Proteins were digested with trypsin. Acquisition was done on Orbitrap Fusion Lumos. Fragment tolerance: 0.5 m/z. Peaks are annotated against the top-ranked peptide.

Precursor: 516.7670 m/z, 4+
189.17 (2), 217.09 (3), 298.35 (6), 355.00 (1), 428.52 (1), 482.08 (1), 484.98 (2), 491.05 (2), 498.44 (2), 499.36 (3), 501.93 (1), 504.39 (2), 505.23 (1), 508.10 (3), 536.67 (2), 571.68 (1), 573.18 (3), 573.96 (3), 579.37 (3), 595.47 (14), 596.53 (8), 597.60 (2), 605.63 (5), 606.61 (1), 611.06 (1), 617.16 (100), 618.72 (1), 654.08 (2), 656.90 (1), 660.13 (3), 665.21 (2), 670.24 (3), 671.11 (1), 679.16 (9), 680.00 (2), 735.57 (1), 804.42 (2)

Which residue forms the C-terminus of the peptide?
That is arginine (R).

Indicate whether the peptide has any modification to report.
The answer is no.

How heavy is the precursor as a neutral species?
2063.039 Da, i.e. (m/z − 1.00728) × 4.

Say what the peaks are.
595.47: y4; 298.35: y4²⁺; 536.67: y12³⁺; 579.37: y13³⁺ +Q; 617.16: y14³⁺ +L; 660.13: y15³⁺ +E; 217.09: b2 +SE; 605.63: b10²⁺; 679.16: y10²⁺ or b11²⁺

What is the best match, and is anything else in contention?
SELQIHDSWLFLPWHR
Match confidence: very strong